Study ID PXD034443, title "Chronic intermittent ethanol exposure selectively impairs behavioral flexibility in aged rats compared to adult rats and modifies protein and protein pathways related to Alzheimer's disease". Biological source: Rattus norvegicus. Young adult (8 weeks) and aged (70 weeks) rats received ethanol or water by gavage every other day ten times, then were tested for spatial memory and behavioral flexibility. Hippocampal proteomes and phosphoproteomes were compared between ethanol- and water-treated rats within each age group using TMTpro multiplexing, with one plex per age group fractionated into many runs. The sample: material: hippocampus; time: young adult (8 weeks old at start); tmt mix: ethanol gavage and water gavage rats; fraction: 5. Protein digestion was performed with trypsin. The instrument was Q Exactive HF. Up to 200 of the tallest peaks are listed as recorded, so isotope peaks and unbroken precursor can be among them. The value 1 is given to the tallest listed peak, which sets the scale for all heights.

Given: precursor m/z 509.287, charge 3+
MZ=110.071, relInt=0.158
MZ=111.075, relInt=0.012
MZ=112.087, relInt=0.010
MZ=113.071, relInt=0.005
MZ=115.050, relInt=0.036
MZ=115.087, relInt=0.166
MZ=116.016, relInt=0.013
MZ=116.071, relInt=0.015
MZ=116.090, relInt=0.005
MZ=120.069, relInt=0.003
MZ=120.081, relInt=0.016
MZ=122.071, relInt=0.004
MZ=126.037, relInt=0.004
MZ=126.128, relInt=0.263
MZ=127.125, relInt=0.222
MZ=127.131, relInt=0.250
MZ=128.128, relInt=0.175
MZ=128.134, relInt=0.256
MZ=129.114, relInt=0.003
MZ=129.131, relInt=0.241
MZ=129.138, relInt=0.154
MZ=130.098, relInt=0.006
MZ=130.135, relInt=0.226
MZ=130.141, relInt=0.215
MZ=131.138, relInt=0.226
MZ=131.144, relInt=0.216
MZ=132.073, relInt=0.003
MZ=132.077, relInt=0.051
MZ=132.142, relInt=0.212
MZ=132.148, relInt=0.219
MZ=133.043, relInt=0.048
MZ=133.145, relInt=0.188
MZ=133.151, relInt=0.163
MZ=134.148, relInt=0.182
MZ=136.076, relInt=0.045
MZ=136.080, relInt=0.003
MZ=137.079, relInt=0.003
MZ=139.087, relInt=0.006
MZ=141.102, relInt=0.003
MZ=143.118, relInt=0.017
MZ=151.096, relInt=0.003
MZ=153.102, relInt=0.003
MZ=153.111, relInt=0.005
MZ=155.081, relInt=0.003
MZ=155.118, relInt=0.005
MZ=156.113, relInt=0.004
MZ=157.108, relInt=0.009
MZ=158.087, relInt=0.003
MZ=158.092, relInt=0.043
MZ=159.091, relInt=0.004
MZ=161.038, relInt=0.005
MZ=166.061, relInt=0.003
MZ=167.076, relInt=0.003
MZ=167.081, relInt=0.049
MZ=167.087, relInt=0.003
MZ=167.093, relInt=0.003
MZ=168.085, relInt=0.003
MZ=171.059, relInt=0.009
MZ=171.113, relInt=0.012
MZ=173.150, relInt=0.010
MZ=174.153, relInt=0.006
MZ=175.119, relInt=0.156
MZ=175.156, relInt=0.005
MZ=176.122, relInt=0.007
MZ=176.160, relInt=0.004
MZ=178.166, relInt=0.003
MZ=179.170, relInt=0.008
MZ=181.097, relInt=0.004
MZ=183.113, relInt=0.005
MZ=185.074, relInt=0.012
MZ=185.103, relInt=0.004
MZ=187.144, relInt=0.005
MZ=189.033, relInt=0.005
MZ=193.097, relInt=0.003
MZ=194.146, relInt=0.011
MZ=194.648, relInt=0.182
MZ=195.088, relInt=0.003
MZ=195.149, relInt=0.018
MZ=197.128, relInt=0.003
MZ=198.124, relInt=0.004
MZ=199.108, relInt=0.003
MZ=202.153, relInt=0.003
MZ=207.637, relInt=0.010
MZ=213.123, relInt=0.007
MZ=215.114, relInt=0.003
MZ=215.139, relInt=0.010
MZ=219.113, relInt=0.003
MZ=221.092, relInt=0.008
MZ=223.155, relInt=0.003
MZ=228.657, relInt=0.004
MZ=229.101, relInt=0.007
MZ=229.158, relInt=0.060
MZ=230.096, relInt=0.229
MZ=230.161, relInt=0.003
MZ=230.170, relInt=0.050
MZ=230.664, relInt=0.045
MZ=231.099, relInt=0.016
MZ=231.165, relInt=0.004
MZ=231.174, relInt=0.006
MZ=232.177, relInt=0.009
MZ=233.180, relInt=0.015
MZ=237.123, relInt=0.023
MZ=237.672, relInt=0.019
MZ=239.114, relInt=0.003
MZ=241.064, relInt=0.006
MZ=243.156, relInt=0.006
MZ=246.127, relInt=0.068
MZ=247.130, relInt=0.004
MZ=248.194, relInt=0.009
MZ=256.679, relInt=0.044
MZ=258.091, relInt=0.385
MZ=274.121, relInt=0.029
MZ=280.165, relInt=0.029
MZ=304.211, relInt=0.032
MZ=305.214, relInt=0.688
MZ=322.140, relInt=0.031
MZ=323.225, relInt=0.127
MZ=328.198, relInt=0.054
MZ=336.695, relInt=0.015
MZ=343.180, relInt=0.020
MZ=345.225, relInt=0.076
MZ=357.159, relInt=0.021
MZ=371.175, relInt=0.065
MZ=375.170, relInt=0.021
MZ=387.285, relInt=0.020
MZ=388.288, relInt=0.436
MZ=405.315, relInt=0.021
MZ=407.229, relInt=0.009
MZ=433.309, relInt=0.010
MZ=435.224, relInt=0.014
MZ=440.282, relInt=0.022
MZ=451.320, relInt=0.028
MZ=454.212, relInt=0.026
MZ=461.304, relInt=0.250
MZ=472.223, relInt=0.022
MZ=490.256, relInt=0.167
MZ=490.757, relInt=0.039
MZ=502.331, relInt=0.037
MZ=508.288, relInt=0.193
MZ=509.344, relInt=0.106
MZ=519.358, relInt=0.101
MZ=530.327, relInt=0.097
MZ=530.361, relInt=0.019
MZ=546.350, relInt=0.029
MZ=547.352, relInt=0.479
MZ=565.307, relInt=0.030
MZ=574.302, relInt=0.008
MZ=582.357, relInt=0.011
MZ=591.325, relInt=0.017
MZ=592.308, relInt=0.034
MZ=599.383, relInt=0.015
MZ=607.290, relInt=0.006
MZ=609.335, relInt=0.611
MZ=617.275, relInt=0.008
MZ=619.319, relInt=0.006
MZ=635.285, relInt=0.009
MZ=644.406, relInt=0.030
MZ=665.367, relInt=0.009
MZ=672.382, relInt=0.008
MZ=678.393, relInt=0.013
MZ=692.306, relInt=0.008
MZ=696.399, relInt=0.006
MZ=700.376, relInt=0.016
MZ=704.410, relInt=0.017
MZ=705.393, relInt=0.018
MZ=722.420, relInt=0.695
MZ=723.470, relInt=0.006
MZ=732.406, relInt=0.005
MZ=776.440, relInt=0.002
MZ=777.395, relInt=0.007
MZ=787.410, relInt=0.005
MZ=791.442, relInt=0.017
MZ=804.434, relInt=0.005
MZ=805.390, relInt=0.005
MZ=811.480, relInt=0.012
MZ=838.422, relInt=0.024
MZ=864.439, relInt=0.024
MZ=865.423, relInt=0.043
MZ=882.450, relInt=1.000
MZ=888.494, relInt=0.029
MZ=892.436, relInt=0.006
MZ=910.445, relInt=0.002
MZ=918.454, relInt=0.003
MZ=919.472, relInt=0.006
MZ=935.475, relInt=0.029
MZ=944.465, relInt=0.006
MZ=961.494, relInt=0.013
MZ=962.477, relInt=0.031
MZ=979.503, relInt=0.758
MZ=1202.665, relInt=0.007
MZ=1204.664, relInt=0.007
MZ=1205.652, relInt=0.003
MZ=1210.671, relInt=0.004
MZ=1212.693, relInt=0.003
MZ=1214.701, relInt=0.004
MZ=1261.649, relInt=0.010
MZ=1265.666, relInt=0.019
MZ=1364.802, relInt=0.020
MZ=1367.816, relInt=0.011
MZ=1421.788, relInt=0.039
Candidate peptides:
1) NK[TMTpro]PC[Carbamidomethyl]ITYGLR [near certain]
Mods: a TMTpro tag on K2 and carbamidomethylation on C4; Theoretical neutral mass: 1524.8407 Da; Cleavages seen: 6 of 9; Order not shown by the fragments: N1-K2, T6-Y7, G8-L9
Fragment matches: 112.087 = immonium R-NH3, 126.128 = reporter ion, 127.125 = reporter ion, 127.131 = reporter ion, 128.128 = reporter ion, 128.134 = reporter ion, 129.114 = immonium R, 129.131 = reporter ion, 129.138 = reporter ion, 130.135 = reporter ion, 130.141 = reporter ion, 131.138 = reporter ion, 131.144 = reporter ion, 132.142 = reporter ion, 132.148 = reporter ion, 133.043 = immonium C(cam), 133.145 = reporter ion, 133.151 = reporter ion, 134.148 = reporter ion, 136.076 = immonium Y, 137.079 = immonium Y isotope, 143.118 = internal GL-CO, 157.108 = y1-H2O, 158.092 = y1-NH3, 171.113 = internal GL, 175.119 = y1, 176.122 = y1 isotope, 187.144 = internal IT-CO, 193.097 = internal YG-CO, 197.128 = internal IT-H2O, 215.139 = internal IT, 221.092 = internal YG, 230.096 = internal PC[Carbamidomethyl]-CO, 246.127 = internal C[Carbamidomethyl]I-CO, 247.130 = internal C[Carbamidomethyl]I-CO isotope, 258.091 = internal PC[Carbamidomethyl], 274.121 = internal C[Carbamidomethyl]I, 305.214 = cleaved tag, 322.140 = internal TYG, 328.198 = y3-NH3, 345.225 = y3, 357.159 = internal C[Carbamidomethyl]IT-H2O, 371.175 = internal PC[Carbamidomethyl]I, 375.170 = internal C[Carbamidomethyl]IT, 435.224 = internal ITYG, 472.223 = internal PC[Carbamidomethyl]IT, 490.256 = y8 2+, 490.757 = y8 2+ isotope, 519.358 = a2, 530.327 = b2-NH3, 530.361 = internal K[TMTpro]P, 547.352 = b2, 591.325 = b7 2+, 592.308 = y5-NH3, 609.335 = y5, 635.285 = internal PC[Carbamidomethyl]ITY, 644.406 = b3, 692.306 = internal PC[Carbamidomethyl]ITYG, 704.410 = y6-H2O, 705.393 = y6-NH3, 722.420 = y6, 776.440 = a4, 787.410 = b4-NH3, 804.434 = b4, 864.439 = y7-H2O, 865.423 = y7-NH3, 882.450 = y7, 961.494 = y8-H2O, 962.477 = y8-NH3, 979.503 = y8